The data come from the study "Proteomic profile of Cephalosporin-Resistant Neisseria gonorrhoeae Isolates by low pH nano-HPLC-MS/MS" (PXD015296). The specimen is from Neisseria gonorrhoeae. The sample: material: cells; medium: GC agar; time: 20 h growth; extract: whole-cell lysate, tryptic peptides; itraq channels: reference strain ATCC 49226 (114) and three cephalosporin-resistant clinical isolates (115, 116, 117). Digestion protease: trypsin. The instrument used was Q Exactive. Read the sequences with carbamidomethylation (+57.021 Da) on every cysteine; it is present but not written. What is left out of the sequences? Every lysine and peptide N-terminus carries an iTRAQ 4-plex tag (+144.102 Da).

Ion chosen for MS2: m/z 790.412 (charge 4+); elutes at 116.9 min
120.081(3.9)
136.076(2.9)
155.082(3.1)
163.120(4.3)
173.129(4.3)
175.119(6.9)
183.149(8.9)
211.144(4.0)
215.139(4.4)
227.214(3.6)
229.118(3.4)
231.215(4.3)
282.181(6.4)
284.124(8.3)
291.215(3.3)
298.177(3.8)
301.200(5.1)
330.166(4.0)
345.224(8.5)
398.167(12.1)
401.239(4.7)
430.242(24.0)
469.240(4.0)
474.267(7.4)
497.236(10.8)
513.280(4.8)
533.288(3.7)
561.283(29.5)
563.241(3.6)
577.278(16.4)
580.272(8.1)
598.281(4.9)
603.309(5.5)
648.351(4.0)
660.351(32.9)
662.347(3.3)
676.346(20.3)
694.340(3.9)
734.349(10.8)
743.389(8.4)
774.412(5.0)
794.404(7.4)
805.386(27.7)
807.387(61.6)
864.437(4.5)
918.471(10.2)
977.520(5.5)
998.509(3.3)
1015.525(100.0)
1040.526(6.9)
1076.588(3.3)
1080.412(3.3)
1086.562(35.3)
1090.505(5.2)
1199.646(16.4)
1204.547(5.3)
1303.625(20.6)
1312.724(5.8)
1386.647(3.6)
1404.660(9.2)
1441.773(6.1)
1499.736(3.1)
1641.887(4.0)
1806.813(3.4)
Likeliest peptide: GVEM[Oxidation]VMPGENVTITVELIAPIAMEEGLR
ID confidence: 0.60
Other contenders: GVEMVM[Oxidation]PGENVTITVELIAPIAMEEGLR - 0.40
Marked peaks (first sequence): PG internal 155.082; y1 175.119; PI-CO internal 183.149; PI internal 211.144; TI internal 215.139; VE internal 229.118; IAP internal 282.181; PGE internal 284.124; b2 301.200; TVE internal 330.166; y3 345.224; PGEN internal 398.167; b3 430.242; y4 474.267; PGENV internal 497.236; b4-CH4SO 513.280; b4 577.278; PGENVT internal 598.281; y5 603.309; y12-NH3^2 648.351; b5 676.346; y6 734.349; b6-CH4SO 743.389; precursor-CH4SO^4 774.412; y7 805.386; b6 807.387; y8 918.471; y9 1015.525; y10 1086.562; b9 1090.505; y11 1199.646; b10 1204.547; b11 1303.625; y12 1312.724; b12-H2O 1386.647; b12 1404.660; y13 1441.773; b13-H2O 1499.736; y15 1641.887